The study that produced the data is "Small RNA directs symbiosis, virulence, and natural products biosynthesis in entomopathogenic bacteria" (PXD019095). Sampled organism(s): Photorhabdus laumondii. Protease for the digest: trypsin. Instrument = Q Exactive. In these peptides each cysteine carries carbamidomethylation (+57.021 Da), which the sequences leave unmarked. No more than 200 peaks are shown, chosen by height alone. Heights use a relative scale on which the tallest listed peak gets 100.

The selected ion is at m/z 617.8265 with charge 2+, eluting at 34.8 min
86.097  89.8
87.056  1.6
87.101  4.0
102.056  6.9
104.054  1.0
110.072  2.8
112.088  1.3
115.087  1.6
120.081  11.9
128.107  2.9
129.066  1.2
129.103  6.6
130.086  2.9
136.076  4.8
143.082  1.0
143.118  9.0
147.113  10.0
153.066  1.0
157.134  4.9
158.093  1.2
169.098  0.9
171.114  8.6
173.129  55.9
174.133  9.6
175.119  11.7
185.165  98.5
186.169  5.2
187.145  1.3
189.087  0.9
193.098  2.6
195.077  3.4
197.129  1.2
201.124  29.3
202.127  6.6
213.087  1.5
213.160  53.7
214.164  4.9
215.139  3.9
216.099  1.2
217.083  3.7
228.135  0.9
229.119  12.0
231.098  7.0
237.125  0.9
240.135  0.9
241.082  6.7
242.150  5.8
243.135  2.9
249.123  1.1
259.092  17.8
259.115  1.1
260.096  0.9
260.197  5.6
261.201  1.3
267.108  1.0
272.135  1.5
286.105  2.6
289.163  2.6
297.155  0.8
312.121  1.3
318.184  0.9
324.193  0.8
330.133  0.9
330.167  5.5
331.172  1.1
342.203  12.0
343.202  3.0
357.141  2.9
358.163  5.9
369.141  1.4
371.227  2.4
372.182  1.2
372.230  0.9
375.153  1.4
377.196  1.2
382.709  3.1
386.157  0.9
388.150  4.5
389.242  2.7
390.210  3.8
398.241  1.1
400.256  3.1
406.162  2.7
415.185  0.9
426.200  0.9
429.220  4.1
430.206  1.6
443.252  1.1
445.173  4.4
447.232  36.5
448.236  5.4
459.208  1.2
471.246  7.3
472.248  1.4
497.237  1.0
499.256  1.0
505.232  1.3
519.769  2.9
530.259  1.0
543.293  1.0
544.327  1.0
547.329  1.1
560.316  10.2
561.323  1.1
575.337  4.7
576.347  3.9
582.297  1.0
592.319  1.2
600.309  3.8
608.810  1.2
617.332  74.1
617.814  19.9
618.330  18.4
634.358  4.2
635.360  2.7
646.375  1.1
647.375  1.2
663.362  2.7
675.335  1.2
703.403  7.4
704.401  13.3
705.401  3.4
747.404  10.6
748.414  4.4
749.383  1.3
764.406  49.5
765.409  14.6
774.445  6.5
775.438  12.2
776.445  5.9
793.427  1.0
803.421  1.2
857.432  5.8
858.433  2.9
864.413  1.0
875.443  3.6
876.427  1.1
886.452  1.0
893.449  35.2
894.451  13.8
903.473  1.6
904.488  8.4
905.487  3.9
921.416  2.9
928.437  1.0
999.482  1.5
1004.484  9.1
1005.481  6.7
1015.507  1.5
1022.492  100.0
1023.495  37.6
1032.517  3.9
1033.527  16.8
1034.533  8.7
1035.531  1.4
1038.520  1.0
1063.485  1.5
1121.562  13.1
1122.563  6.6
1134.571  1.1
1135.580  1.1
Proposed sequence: IVEEFGIGTNR (secure)
Monoisotopic mass: 1233.6354 Da
Backbone bonds with an ion: 9 of 10
Species: Photorhabdus laumondii
Order not fixed by the main ion series: F5-G6
Interpreted peaks:
1022.492	y9
185.165	a2
86.097	L/I immonium
213.160	b2
764.406	y7
1023.495	y9 isotope
447.232	y4
893.449	y8
259.092	int EE
765.409	y7 isotope
894.451	y8 isotope
1121.562	y10
229.119	int VE
342.203	b3
120.081	F immonium
175.119	y1
560.316	y5
1004.484	y9-H2O
143.118	int GI-CO
171.114	int GI
471.246	b4
231.098	int EE-CO
102.056	E immonium
1005.481	y9-H2O isotope
241.082	int EE-H2O
1122.563	y10 isotope
358.163	int VEE
448.236	y4 isotope
186.169	a2 isotope
214.164	b2 isotope
388.150	int EEF-H2O
429.220	y4-H2O
87.101	L/I immonium isotope
600.309	b5-H2O
390.210	y3
875.443	y8-H2O
382.709	y7 2+
343.202	b3 isotope
406.162	int EEF
289.163	y2
430.206	y4-NH3
87.056	N immonium
272.135	y2-NH3
472.248	b4 isotope
505.232	int VEEF
112.088	R-NH3 immonium
158.093	y1-NH3
675.335	b6
216.099	int TN
443.252	a4
876.427	y8-NH3
561.323	y5 isotope
543.293	y5-NH3
318.184	int FGI
228.135	int GIG
260.096	int EE isotope
324.193	b3-H2O
Another precursor seems to contribute: SLEEAGASVEIK/2 at m/z 616.82, with y1 147.113, b2 201.124, y2 260.197, b3 330.167, y3 389.242, b4 459.208, y5 575.337, y6 646.375, y7 703.403, y8 774.445, y9 903.473, y10 1032.517